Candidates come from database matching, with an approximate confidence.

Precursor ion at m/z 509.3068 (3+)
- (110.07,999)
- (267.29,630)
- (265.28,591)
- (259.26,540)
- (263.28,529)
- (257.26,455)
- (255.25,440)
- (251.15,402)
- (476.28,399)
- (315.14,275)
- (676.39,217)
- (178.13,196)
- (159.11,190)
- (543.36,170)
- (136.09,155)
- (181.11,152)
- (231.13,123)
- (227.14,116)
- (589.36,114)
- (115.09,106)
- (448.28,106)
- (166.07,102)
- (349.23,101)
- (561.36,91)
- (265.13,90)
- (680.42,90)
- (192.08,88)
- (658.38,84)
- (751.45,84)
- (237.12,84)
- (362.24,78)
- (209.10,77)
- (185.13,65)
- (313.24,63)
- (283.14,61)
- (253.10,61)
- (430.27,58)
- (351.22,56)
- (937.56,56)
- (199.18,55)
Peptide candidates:
- [+304.2071]-GNISVAHLLAAR (0.99)
Precursor mass error: -4.9 ppm
Explained intensity: 30%
Precursor neutral mass: 1524.899 Da
Order not fixed by the main ion series: L9-R12
Fragment annotation:
m/z 110.07: H immonium
m/z 362.24: b(1)+
m/z 430.27: y(4)+
m/z 448.28: a(2)+
m/z 476.28: b(2)+
m/z 543.36: y(5)+
m/z 561.36: a(3)+
m/z 589.36: b(3)+
m/z 658.38: b(4)-H2O+
m/z 676.39: b(4)+
m/z 680.42: y(6)+
m/z 751.45: y(7)+
m/z 937.56: y(9)+

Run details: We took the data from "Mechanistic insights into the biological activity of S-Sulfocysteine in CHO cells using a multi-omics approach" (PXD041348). The sample originates from Cricetulus griseus. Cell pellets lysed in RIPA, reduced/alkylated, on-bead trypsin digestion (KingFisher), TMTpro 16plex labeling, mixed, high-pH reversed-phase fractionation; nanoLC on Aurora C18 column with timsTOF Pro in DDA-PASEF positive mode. The sample: run type: fraction series; strain: CHO-K1 GS; material: cells; extract: tryptic peptides, high pH reversed-phase fraction; fraction: fraction 4. Cleavage enzyme: trypsin. The spectra were recorded on timsTOF Pro.